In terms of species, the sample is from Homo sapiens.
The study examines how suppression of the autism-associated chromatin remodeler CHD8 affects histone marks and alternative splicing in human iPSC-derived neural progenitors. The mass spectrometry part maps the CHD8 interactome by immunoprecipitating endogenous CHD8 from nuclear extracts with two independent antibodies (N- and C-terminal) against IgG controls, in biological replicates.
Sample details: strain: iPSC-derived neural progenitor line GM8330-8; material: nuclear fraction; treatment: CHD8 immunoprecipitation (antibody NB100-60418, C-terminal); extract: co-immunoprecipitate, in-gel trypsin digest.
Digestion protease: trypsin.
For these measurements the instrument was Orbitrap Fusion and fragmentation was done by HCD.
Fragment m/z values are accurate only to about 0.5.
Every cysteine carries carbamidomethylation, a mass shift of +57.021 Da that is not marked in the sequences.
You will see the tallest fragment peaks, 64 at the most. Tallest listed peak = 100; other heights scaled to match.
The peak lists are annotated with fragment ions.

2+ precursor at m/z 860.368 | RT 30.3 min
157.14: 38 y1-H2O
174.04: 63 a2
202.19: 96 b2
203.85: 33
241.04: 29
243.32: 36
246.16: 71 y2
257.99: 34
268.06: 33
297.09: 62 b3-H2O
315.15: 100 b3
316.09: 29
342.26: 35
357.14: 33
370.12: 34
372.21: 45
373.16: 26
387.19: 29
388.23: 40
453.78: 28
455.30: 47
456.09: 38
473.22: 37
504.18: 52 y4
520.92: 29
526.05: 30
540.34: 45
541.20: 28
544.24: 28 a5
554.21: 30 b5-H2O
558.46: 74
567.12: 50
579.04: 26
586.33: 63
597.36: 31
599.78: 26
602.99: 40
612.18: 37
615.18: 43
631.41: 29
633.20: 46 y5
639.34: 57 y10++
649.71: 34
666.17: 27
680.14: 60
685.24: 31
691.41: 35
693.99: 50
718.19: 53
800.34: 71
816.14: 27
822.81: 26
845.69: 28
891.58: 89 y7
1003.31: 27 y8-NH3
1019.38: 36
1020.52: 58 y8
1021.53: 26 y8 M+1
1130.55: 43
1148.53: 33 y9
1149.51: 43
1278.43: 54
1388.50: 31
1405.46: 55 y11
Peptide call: NSLQEQQ[+0.9840]EEEEEAR (prob. 65%); NSLQEQ[+0.9840]QEEEEEAR (prob. 30%)
Source protein: Myosin-10 (MYH10, P35580)
Position in protein: 1346-1359